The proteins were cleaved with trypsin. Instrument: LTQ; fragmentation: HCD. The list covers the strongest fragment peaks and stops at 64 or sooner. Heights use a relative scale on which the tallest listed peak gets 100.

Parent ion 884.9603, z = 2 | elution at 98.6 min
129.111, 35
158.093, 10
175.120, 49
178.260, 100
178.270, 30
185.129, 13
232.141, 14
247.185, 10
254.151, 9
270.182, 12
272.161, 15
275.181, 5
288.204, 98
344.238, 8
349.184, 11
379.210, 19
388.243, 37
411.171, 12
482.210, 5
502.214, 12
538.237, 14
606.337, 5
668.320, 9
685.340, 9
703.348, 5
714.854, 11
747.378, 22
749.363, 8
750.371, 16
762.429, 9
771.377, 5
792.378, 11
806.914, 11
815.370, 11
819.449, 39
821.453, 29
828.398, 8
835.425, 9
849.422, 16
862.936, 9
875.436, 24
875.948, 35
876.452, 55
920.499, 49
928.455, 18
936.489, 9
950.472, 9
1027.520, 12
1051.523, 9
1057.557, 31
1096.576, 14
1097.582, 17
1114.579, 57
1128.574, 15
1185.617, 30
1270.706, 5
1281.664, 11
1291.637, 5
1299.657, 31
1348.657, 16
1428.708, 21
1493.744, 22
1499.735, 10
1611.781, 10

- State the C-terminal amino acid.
  Arginine (R).

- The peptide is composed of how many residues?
  A total of 18 residues.

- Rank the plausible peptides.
  VGIAENAGHTGGVNIFGR (very high)

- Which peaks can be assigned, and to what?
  [(158.09, "y(1)-17"), (175.12, "y(1)"), (185.13, "int. IA"), (232.14, "y(2)"), (270.18, "b(3)"), (379.21, "y(3)"), (606.34, "y(5)"), (714.85, "y(14)^2"), (750.37, "y(15)^2"), (762.43, "y(7)"), (806.91, "y(16)^2"), (819.45, "y(8)"), (835.43, "y(17)^2"), (849.42, "b(9)"), (875.95, "precursor-18^2"), (876.45, "precursor-17^2"), (920.50, "y(9)"), (950.47, "b(10)"), (1057.56, "y(10)"), (1096.58, "y(11)-18"), (1097.58, "y(11)-18 isotope"), (1114.58, "y(11)"), (1185.62, "y(12)"), (1299.66, "y(13)"), (1428.71, "y(14)"), (1499.74, "y(15)")]

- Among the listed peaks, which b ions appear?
  b3, b9 and b10.